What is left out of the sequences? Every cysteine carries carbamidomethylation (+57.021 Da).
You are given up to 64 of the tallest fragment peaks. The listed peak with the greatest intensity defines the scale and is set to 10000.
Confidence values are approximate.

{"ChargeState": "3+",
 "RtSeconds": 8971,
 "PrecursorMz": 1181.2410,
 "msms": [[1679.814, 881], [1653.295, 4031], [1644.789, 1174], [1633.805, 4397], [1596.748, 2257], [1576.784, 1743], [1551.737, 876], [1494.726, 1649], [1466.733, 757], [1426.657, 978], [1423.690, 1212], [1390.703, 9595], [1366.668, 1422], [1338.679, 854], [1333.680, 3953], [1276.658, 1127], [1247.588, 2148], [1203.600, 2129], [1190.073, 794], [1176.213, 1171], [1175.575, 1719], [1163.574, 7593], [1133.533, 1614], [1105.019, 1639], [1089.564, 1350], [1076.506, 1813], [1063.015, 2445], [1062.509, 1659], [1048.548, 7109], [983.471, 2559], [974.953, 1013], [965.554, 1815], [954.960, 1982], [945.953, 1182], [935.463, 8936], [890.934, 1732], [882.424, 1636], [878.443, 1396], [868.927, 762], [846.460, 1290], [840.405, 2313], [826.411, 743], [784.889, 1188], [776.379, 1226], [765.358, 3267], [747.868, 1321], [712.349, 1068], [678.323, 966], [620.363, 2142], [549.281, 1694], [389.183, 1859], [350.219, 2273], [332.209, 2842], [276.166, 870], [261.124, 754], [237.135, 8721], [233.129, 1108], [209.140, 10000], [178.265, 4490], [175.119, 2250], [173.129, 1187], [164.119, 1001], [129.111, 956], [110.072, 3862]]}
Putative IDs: {"HVIGGRPEGWNYGAGQTQGWGGIDIGLSECLTR": "very strong"}
PTMs: only the fixed ones | Monoisotopic mass: 3540.6957 Da | Source protein: Alpha-galactoside ABC transporter, substrate-binding protein (agpA, Q2K083) | Protein positions: 108-140 | Organism: Rhizobium etli | Precursor neutral mass: 3540.701 Da
Marked peaks:
y1: 175.119
y2: 276.166
y4: 549.281
y5: 678.323
y6: 765.358
y7: 878.443
y8: 935.463
y9: 1048.548
y10: 1163.574
y11: 1276.658
y12: 1333.680
y13: 1390.703
y14: 1576.784
y15: 1633.805
y30^2+: 1596.748
y31^2+: 1653.295
b2: 237.135
b3: 350.219
b6: 620.363
b8: 846.460
b10: 1089.564
b11: 1203.600
b12: 1366.668
b13: 1423.690
b13^2+: 712.349
b14: 1494.726
b14^2+: 747.868
b15: 1551.737
b15^2+: 776.379
b16: 1679.814
b16^2+: 840.405
b17^2+: 890.934
b18^2+: 954.960
b19^2+: 983.471
b20^2+: 1076.506
b21^2+: 1105.019
b22^2+: 1133.533
b23^2+: 1190.073
b24^2+: 1247.588
y31-NH3^2+: 1644.789
b3-H2O: 332.209
b17-NH3^2+: 882.424
b18-H2O^2+: 945.953
b19-NH3^2+: 974.953
a2: 209.140
a12: 1338.679
a14: 1466.733
prec-NH3^3+: 1175.575
immonium H: 110.072

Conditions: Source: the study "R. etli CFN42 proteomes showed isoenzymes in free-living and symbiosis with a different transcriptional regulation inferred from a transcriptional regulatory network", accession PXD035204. Source organism: Rhizobium etli CFN 42. Conditions of this sample: strain: CFN42; material: free-living cells; setting: free-living culture; time: 6 h growth; medium: minimal medium with ammonium chloride and succinate. The enzyme used for digestion was trypsin. Mass spectrometer LTQ, fragmentation HCD.